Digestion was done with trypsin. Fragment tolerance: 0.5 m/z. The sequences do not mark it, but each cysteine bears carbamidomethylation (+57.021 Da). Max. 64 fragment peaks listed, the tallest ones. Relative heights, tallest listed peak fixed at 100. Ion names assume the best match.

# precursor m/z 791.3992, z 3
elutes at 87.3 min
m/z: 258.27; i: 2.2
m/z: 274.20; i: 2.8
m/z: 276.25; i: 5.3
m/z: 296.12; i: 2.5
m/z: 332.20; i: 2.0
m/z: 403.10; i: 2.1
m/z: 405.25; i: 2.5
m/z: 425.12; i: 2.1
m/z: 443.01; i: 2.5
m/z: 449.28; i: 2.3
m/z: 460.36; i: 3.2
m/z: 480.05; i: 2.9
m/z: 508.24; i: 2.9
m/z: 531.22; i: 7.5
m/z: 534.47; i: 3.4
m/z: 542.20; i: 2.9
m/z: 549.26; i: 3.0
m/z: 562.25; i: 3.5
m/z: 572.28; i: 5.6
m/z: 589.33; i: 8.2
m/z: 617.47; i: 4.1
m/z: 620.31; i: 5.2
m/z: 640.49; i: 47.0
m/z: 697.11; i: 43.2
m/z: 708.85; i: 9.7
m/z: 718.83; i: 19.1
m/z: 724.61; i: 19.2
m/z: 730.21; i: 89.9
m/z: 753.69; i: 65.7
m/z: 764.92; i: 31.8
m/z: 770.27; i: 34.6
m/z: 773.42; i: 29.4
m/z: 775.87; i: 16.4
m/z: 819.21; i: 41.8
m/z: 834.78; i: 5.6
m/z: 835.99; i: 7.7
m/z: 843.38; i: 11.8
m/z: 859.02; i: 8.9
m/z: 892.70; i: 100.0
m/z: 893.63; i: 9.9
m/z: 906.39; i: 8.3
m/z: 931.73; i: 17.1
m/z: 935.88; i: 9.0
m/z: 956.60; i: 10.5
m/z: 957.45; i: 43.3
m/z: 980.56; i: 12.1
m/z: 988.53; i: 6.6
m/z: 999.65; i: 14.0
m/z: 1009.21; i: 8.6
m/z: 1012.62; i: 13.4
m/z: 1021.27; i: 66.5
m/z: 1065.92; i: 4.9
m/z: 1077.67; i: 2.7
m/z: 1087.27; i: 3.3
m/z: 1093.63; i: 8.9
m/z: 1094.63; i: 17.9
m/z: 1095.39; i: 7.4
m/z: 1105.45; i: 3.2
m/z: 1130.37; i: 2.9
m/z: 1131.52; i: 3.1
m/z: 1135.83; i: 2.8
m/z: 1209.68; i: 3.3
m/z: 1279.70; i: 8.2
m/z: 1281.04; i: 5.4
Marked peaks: 542.20: y10(2+), 1279.70: y12, 640.49: y12(2+), 697.11: y13(2+), 753.69: y14(2+), 819.21: y15(2+), 892.70: y16(2+), 957.45: y17(2+), 1021.27: y18(2+), 1094.63: y19(2+), 730.21: y19(3+), 1130.37: y20(2+), 332.20: b3, 460.36: b4, 589.33: b5, 980.56: b8, 1093.63: b9, 572.28: b5-NH3
Call: LAM(ox)QEFMILPVGASSFKEAMR [confident]
Molecular formula: C105H170N26O30S3
Calculated monoisotopic mass: 2371.1738 Da
Precursor mass error: +0.8 ppm
Explained intensity: 60%
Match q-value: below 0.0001
Neutral mass: 2371.176 Da
Order not shown by the fragments: P10-V11, G12-R21